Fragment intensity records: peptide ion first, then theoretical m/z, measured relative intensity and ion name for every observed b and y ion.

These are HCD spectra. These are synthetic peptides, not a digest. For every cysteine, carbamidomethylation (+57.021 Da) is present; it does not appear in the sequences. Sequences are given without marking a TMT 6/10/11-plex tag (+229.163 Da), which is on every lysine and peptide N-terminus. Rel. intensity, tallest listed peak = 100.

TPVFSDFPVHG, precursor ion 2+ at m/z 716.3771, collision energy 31
213.098=100(y2) 312.167=3(y3) 331.218=25(b1)
409.219=22(y4) 527.339=10(b3) 556.288=16(y5)
674.407=6(b4) 678.861=7(b10^2) 761.440=3(b5)
876.466=47(b6) 905.415=1(y8) 1023.535=26(b7)
1101.536=5(y10) 1120.588=6(b8) 1219.656=20(b9)

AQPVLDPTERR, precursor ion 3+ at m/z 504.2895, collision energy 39
166.114=13(y2^2) 175.119=14(y1) 281.159=1(y4^2)
301.207=10(b1) 329.685=100(y5^2) 331.220=4(y2)
387.199=1(y6^2) 429.266=42(b2) 460.263=1(y3)
526.319=1(b3) 561.310=2(y4) 625.387=5(b4)
658.363=4(y5) 738.471=1(b5) 853.498=9(b6)

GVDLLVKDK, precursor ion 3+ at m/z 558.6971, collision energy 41
287.192=19(b1) 376.276=72(y1) 386.260=15(b2)
424.784=6(y3^2) 474.318=9(y4^2) 491.303=24(y2)
501.287=100(b3) 530.860=9(y5^2) 587.402=32(y6^2)
592.394=9(b7^2) 614.371=39(b4) 644.916=10(y7^2)
649.908=26(b8^2) 694.450=8(y8^2) 727.455=37(b5)
826.524=22(b6) 848.561=12(y3) 947.629=10(y4)
1060.713=5(y5) 1173.797=3(y6)

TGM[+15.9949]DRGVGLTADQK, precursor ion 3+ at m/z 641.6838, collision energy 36
376.276=38(y1) 504.334=100(y2) 619.361=38(y3)
637.375=75(y10^2) 690.398=38(y4) 694.888=25(y11^2)
710.359=38(b12^2) 791.446=38(y5) 961.552=12(y7)
1117.641=25(y9)

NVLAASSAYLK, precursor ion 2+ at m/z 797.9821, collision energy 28
344.213=54(b1) 376.276=79(y1) 443.282=100(b2)
489.360=36(y2) 556.366=86(b3) 627.403=68(b4)
652.423=34(y3) 698.440=55(b5) 723.460=22(y4)
785.472=29(b6) 810.492=33(y5) 872.504=15(b7)
897.524=49(y6) 943.541=16(b8) 968.561=42(y7)
1039.599=48(y8) 1106.604=17(b9) 1152.683=44(y9)
1219.688=16(b10) 1251.751=14(y10)

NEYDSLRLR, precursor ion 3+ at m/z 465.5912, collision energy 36
175.119=26(y1) 288.203=15(y2) 322.714=100(y5^2)
344.213=19(b1) 461.759=15(y7^2) 473.256=76(b2)
526.280=4(y8^2) 554.285=10(b7^2) 636.319=15(b3)
644.420=6(y5) 751.346=68(b4) 838.378=9(b5)

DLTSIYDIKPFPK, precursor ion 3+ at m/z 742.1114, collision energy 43
345.197=40(b1) 376.276=13(y1) 458.281=16(b2)
473.328=100(y2) 537.857=7(y5^2) 559.329=18(b3)
594.399=12(y6^2) 620.397=9(y3) 646.361=28(b4)
651.913=2(y7^2) 717.450=45(y4) 733.445=2(y8^2)
754.442=10(b9^2) 759.445=15(b5) 789.987=1(y9^2)
802.969=1(b10^2) 833.503=1(y10^2) 876.503=1(b11^2)
922.508=6(b6) 940.568=1(y12^2) 1037.535=35(b7)
1074.708=2(y5) 1150.619=6(b8)

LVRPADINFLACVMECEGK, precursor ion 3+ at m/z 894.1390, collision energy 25
684.914=100(b10^2) 720.432=100(b11^2) 800.448=100(b12^2)
849.982=100(b13^2) 982.453=100(y6)

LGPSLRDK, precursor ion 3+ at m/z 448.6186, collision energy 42
324.206=1(y3^2) 343.254=36(b1) 376.276=66(y1)
380.748=4(y4^2) 400.276=100(b2) 424.264=1(y5^2)
427.276=8(b6^2) 472.790=6(y6^2) 484.790=10(b7^2)
491.303=48(y2) 497.328=4(b3) 501.301=28(y7^2)
584.361=50(b4) 697.445=7(b5) 944.573=1(y6)
968.573=1(b7) 1001.594=4(y7)

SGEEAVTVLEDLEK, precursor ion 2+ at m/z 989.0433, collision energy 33
317.202=22(b1) 374.224=11(b2) 376.276=88(y1)
503.266=38(b3) 505.318=31(y2) 618.402=100(y3)
632.309=58(b4) 703.346=67(b5) 733.429=36(y4)
802.414=69(b6) 862.472=29(y5) 903.462=41(b7)
975.556=51(y6) 1002.531=36(b8) 1074.624=22(y7)
1115.615=22(b9) 1175.672=44(y8) 1244.657=13(b10)
1274.740=14(y9) 1345.778=14(y10) 1359.684=34(b11)
1472.768=5(b12) 1474.820=8(y11) 1601.811=7(b13)
1603.863=2(y12) 1660.884=4(y13)

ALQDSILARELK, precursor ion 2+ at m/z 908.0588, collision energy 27
301.207=14(b1) 376.276=29(y1) 414.291=14(b2)
489.360=29(y2) 579.874=100(y8^2) 657.377=100(b4)
857.493=29(b6) 1158.741=71(y8) 1326.758=14(b10)

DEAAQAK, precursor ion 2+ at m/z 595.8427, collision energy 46
345.197=93(b1) 376.276=45(y1) 447.313=49(y2)
474.240=100(b2) 545.277=86(b3) 575.371=16(y3)
616.314=75(b4) 646.409=20(y4) 717.446=11(y5)
744.373=47(b5) 815.410=10(b6) 846.488=14(y6)

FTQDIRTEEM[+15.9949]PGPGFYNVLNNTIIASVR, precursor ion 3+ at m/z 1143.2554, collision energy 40
175.119=39(y1) 274.187=7(y2) 361.219=8(y3)
377.239=21(b1) 432.257=16(y4) 478.286=10(b2)
495.782=7(b6^2) 545.341=11(y5) 606.345=11(b3)
610.827=13(b8^2) 658.425=11(y6) 675.349=24(b9^2)
721.372=100(b4) 748.866=7(b10^2) 759.472=11(y7)
825.903=9(b12^2) 834.456=13(b5) 873.515=16(y8)
902.940=5(b14^2) 966.521=3(y18^2) 976.475=4(b15^2)
987.558=28(y9) 1100.642=33(y10) 1115.028=5(b17^2)
1164.562=4(b18^2) 1199.711=14(y11) 1220.647=7(b8)
1313.754=19(y12) 1349.690=9(b9) 1476.817=12(y13)

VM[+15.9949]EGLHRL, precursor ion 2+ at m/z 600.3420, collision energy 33
288.203=16(y2) 329.239=51(b1) 425.262=17(y3)
456.744=15(b6^2) 476.274=6(b2) 534.795=100(b7^2)
595.367=63(y5) 605.317=33(b3) 724.410=14(y6)
775.422=22(b5) 871.445=20(y7) 912.481=12(b6)